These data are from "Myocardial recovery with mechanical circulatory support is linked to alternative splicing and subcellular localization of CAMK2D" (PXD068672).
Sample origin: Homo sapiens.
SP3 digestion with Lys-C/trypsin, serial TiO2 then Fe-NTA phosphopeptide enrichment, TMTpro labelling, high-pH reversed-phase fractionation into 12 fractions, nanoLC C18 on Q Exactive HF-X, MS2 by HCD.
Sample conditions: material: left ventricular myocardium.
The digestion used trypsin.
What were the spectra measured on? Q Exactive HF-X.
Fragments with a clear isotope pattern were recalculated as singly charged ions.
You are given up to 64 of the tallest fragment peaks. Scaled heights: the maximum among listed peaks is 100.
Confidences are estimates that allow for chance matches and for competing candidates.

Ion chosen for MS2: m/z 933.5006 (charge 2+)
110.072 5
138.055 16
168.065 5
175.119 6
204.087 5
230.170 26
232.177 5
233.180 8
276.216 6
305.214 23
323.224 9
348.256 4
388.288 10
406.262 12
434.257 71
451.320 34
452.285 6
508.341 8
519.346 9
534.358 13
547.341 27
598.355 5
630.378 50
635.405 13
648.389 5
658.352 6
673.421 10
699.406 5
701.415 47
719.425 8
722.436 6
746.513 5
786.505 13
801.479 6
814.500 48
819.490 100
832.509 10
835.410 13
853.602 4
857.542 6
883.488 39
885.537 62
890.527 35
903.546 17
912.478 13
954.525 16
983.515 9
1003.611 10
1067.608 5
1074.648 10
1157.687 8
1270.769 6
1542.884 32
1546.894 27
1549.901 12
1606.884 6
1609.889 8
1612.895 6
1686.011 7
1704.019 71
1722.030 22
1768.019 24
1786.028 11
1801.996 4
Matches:
* (tmtpro)-EIT(ph)ALAPSTM(ox)K(tmtpro) 99%
PTMs: a TMTpro tag on the N-terminus, phosphorylation on T3, oxidation on M10 and a TMTpro tag on K11
Elemental formula: C66[13C]14H139N14[15N]4O27PS
Cleavages seen: 8 of 10
Neutral mass: 1864.987 Da
Order not shown by the fragments: T3-A4, P7-S8
Annotation:
305.214 whole tag
406.262 a1
434.257 b1
451.320 y1
519.346 a2
534.358 y2-CH4SO
547.341 b2
598.355 y2
630.378 b3-H3PO4
635.405 y3-CH4SO
699.406 y3
701.415 b4-H3PO4
722.436 y4-CH4SO
814.500 b5-H3PO4
819.490 y5-CH4SO
883.488 y5
885.537 b6-H3PO4
890.527 y6-CH4SO
912.478 b5
954.525 y6
983.515 b6
1003.611 y7-CH4SO
1067.608 y7
1074.648 y8-CH4SO